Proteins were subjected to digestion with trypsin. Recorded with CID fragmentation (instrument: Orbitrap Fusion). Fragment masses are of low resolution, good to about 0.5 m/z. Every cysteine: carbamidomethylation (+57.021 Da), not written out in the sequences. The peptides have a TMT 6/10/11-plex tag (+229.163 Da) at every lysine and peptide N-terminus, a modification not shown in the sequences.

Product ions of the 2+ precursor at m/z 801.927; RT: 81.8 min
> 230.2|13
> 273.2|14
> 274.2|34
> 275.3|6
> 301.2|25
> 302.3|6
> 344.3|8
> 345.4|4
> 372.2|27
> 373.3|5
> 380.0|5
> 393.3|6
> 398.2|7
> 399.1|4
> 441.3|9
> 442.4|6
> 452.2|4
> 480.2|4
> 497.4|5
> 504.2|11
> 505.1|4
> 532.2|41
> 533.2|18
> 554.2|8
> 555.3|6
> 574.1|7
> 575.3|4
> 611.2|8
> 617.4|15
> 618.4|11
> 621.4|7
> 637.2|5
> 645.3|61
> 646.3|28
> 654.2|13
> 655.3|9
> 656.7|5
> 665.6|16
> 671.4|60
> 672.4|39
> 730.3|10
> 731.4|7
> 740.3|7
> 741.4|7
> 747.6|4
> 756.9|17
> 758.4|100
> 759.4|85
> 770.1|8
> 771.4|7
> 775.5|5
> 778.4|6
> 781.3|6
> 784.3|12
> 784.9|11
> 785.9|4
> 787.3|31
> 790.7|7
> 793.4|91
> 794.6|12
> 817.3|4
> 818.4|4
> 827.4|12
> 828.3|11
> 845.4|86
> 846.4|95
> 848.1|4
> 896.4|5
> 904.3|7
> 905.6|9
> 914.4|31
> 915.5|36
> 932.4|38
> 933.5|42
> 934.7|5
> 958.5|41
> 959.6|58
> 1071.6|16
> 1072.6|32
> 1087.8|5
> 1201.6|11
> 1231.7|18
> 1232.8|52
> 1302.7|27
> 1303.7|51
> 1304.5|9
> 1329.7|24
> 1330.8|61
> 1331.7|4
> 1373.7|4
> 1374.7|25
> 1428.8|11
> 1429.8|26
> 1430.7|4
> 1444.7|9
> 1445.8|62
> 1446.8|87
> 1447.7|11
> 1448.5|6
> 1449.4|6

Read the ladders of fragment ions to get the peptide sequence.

A precursor at m/z 801.927 with charge 2+ means a neutral mass of 1601.839 Da.

y series from the C-terminal end, starting value H2O + H+ (19.018):
y2 274.2: +255.2 = a gap that fits R + V (order open)
y 671.4: +397.2 = unidentified residues
y 845.4: +174.0 = maybe S + S
y 958.5: +113.1 = L/I
y 1071.6: +113.1 = L/I
y 1231.7: +160.1 = C(+57.02)
y 1302.7: +71.0 = A
Intact peptide (MH+) less the final y ion: 300.1 = A with the terminal +229.16

Take a proton (1.007) as the start and read the b series from the N-terminus:
b1 301.2: +300.2 = A with the terminal +229.16
b2 372.2: +71.0 = A
b3 532.2: +160.0 = C(+57.02)
b4 645.3: +113.1 = L/I
b 932.4: +287.1 = a gap that fits M + R, or T + W (order open)
b 1329.7: +397.3 = unidentified residues
b 1428.8: +99.1 = V
Gap between the last b ion and the whole peptide (MH+, less water): 156.0 = R

Reading, N- to C-terminus: AACLL<174.0><397.3>VR (unresolved stretches are given as masses). Leu and Ile weigh the same, so both are written L.

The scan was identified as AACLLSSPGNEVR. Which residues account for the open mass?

SS accounts for the 174.0 gap (calc. 174.064).
PGNE accounts for the 397.3 gap (calc. 397.160).
Calculated mass 1601.840 Da; observed 1601.839 Da.

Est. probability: 99%
Fragment ions:
a1	273.2
y2	274.2
b1	301.2
a2	344.3
b2	372.2
b2 M+1	373.3
a3	504.2
b3	532.2
b3 M+1	533.2
a4	617.4
b4	645.3
b4 M+1	646.3
y6-NH3	654.2
y6	671.4
y7 or b5	758.4
b6-H2O or y8-H2O	827.4
y8	845.4
b7	932.4
y9	958.5
y10	1071.6
y11	1231.7
y12	1302.7
b11	1329.7
b12	1428.8